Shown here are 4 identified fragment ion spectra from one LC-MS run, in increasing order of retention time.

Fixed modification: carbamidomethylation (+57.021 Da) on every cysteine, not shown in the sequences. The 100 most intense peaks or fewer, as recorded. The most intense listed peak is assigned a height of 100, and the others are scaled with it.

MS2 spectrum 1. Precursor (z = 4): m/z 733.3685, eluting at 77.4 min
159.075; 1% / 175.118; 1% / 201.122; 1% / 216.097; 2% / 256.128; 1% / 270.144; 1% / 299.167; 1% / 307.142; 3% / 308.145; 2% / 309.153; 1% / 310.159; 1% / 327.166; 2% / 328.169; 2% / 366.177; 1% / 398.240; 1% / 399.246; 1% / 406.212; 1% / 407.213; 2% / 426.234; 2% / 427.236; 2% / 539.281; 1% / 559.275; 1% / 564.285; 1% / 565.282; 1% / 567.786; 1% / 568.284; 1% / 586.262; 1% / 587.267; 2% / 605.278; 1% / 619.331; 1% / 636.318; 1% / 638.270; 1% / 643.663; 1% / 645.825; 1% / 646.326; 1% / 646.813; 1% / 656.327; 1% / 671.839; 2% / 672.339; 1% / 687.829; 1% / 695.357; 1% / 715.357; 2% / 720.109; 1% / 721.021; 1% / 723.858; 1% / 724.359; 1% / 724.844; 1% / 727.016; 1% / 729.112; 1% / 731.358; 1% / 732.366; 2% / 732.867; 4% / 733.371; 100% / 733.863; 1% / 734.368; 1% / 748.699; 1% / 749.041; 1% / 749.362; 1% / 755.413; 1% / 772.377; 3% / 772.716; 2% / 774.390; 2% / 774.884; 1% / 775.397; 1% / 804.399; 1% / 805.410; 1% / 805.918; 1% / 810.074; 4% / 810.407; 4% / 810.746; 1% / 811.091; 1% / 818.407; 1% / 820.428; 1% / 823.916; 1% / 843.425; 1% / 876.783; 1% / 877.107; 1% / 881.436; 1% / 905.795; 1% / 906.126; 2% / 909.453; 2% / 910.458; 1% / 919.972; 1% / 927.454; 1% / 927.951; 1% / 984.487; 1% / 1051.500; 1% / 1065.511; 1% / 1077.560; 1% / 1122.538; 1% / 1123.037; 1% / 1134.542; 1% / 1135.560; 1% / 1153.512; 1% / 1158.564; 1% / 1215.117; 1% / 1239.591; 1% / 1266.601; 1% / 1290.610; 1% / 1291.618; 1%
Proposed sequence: TNSTVLANYIEDHHVLPGSGIDEHRR
Chance of being right: 0.99
Observed mass: 2929.445 Da
Annotation:
  175.118 y1
  216.097 b2
  299.167 y4^2
  398.240 VLAN internal
  656.327 y17^3
  729.112 prec-NH3^4
  748.699 y19^3
  772.377 y20^3
  772.716 y20^3 M+1
  805.410 y14^2
  805.918 y14^2 M+1
  810.074 y21^3
  810.407 y21^3 M+1
  810.746 y21^3 M+2
  876.783 y23^3
  905.795 y24^3
  906.126 y24^3 M+1
  927.454 y16^2
  927.951 y16^2 M+1
  1065.511 y18^2
  1077.560 b10
  1122.538 y19^2
  1123.037 y19^2 M+1
  1158.564 b22-H2O^2

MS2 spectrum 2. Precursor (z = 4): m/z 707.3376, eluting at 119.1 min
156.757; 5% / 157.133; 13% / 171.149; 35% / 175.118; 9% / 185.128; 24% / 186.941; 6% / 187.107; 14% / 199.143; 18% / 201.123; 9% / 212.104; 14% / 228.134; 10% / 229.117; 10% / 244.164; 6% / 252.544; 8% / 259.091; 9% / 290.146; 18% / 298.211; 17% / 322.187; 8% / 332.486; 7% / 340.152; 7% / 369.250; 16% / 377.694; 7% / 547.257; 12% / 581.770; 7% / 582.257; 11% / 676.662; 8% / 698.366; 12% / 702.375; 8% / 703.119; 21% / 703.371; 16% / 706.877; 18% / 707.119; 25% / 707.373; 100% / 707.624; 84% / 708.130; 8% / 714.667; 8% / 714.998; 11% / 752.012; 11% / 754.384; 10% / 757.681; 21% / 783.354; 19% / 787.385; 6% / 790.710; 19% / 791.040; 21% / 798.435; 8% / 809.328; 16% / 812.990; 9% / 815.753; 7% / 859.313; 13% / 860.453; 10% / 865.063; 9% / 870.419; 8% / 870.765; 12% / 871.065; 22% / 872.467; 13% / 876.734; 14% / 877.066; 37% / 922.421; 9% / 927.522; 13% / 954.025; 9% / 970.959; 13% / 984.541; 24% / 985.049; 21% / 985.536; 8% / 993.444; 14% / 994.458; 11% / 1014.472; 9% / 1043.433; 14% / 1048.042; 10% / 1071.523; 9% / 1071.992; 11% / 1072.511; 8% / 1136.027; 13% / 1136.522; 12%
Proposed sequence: VVEEVENSYLVHDVEEMAHIVDDR
Chance of being right: 0.90
Observed mass: 2825.321 Da
Annotation:
  171.149 a2
  175.118 y1
  199.143 b2
  290.146 y2
  322.187 AHI internal
  377.694 y6^2
  714.667 y18^3
  714.998 y18^3 M+1
  754.384 y6
  757.681 y19^3
  783.354 y13^2
  790.710 y20^3
  791.040 y20^3 M+1
  876.734 y22^3
  877.066 y22^3 M+1
  970.959 y16^2
  1014.472 y17^2
  1136.027 y19^2
  1136.522 y19^2 M+1

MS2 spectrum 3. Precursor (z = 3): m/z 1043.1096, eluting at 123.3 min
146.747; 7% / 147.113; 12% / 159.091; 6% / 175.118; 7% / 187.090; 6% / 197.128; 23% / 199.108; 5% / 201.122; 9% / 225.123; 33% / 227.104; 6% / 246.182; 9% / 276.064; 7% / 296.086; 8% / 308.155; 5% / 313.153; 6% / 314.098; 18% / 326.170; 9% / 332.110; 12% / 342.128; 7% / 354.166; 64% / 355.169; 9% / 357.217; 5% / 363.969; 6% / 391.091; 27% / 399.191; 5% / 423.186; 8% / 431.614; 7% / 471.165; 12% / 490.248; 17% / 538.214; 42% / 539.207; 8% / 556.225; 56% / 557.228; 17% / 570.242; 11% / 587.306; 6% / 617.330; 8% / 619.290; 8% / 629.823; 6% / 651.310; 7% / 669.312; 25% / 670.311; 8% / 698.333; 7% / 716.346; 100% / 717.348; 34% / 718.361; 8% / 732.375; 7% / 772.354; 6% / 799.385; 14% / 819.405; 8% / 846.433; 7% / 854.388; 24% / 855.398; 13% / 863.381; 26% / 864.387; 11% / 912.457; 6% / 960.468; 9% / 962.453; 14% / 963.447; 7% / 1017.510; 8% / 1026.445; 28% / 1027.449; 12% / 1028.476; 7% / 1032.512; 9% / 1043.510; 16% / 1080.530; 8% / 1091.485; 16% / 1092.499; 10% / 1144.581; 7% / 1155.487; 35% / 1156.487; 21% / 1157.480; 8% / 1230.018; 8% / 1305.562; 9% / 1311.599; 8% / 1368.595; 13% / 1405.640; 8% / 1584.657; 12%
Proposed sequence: (pyro)-QIESDIQGWCDDLTDGGVEYM(ox)PEDEVK
Chance of being right: 0.99
Observed mass: 3126.307 Da
Annotation:
  147.113 y1
  159.091 Imm-W
  197.128 a2
  199.108 PE-CO internal
  225.123 b2
  227.104 PE internal
  246.182 y2
  276.064 CD internal
  314.098 ESD-H2O internal
  326.170 a3
  332.110 ESD internal
  342.128 PED internal
  354.166 b3
  355.169 b3 M+1
  357.217 y3-H2O
  391.091 CDD internal
  423.186 b4-H2O
  490.248 y4
  538.214 b5-H2O
  556.225 b5
  557.228 b5 M+1
  570.242 PEDEV internal
  619.290 y5
  669.312 b6
  670.311 b6 M+1
  698.333 y6-H2O
  716.346 y6
  717.348 y6 M+1
  799.385 y7-CH4SO
  854.388 b8
  855.398 b8 M+1
  863.381 y7
  864.387 y7 M+1
  1026.445 y8
  1027.449 y8 M+1
  1091.485 y9-CH4SO
  1155.487 y9
  1156.487 y9 M+1
  1157.480 y9 M+2
  1230.018 y21^2
  1368.595 y12
  1584.657 y14

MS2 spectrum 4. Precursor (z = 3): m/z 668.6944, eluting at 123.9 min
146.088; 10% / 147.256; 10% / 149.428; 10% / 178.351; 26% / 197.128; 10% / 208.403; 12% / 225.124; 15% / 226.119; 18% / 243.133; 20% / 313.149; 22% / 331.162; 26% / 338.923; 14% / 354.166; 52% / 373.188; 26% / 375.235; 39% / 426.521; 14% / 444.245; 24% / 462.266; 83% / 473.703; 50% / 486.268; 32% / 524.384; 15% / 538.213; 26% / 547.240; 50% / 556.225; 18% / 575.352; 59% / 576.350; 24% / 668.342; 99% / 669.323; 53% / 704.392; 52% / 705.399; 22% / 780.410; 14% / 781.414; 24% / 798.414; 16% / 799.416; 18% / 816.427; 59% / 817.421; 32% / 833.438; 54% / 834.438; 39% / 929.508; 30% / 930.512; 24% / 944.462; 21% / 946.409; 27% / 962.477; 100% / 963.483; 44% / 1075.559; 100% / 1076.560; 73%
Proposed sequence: TTQLPQFILEEEISSLR
Chance of being right: 0.99
Observed mass: 2003.061 Da
Annotation:
  225.124 LE-H2O internal
  226.119 PQ internal
  243.133 LE internal
  313.149 b3-H2O
  331.162 b3
  373.188 PQF internal
  375.235 y3
  444.245 b4
  462.266 y4
  486.268 LPQF internal
  575.352 y5
  576.350 y5 M+1
  704.392 y6
  705.399 y6 M+1
  798.414 b7-H2O
  816.427 b7
  833.438 y7
  834.438 y7 M+1
  929.508 b8
  930.512 b8 M+1
  944.462 y8-H2O
  962.477 y8
  963.483 y8 M+1
  1075.559 y9
  1076.560 y9 M+1

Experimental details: The sample under study is from Arabidopsis thaliana. The protein sample was treated with trypsin for digestion.